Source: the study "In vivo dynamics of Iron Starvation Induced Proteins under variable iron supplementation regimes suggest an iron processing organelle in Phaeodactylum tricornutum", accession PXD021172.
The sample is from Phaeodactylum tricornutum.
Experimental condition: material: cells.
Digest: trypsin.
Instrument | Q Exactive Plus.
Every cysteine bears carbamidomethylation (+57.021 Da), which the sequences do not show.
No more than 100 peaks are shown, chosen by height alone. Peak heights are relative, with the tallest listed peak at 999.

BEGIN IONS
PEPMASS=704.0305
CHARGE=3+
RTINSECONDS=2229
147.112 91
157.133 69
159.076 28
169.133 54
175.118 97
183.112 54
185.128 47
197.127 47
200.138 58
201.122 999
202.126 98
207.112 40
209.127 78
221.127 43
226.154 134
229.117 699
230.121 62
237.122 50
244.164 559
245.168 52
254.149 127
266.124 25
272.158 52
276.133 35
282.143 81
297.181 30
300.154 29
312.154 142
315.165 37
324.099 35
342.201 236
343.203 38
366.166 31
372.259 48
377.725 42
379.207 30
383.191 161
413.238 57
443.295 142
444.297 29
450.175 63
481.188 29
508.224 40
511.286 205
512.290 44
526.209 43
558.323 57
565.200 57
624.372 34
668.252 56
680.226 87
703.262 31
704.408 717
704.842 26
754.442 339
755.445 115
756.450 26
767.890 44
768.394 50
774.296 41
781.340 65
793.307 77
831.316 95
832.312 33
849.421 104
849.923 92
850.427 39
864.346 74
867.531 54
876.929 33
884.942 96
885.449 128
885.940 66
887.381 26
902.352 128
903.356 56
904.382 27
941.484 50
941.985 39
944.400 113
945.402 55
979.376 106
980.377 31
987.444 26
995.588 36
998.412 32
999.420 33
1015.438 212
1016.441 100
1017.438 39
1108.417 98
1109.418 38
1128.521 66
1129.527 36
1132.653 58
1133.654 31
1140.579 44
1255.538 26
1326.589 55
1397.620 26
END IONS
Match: DLLAYCNQHQIPVDAKPK
P(correct): 0.99
Alternatives: none
PTMs: only the fixed ones; Mass error: +0.9 ppm; Matched intensity: 60%; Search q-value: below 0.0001; From protein: Argininosuccinate synthase (PTTT1_LOCUS7083, A0A8J9SPG7); Position in protein: 161-178; Protein's organism: Phaeodactylum tricornutum; Neutral mass: 2109.070 Da; Residues whose order the peaks leave open: D1-L2, C6-Q8, P12-V13
Ion assignments: 147.11 is y1; 244.16 is y2; 372.26 is y3; 443.30 is y4; 558.32 is y5; 754.44 is y7; 377.73 is y7(2+); 867.53 is y8; 995.59 is y9; 1132.65 is y10; 767.89 is y13(2+); 849.42 is y14(2+); 884.94 is y15(2+); 941.48 is y16(2+); 229.12 is b2; 342.20 is b3; 413.24 is b4; 226.15 is y2-H2O; 201.12 is a2; 157.13 is internal LA-CO; 169.13 is internal PV-CO; 185.13 is internal LA; 197.13 is internal PV; 200.14 is internal AK; 266.12 is internal QH; 312.15 is internal PVD; 315.17 is internal DAK; 324.10 is internal YC; 379.21 is internal HQI; 383.19 is internal PVDA; 508.22 is internal LAYC; 511.29 is internal PVDAK; 202.13 is a2 isotope; 230.12 is b2 isotope; 245.17 is y2 isotope; 343.20 is b3 isotope; 444.30 is y4 isotope; 512.29 is internal PVDAK isotope; 755.45 is y7 isotope; 756.45 is y7 2nd isotope; 768.39 is y13(2+) isotope; 849.92 is y14(2+) isotope; 850.43 is y14(2+) 2nd isotope; 885.45 is y15(2+) isotope; 941.99 is y16(2+) isotope; 1133.65 is y10 isotope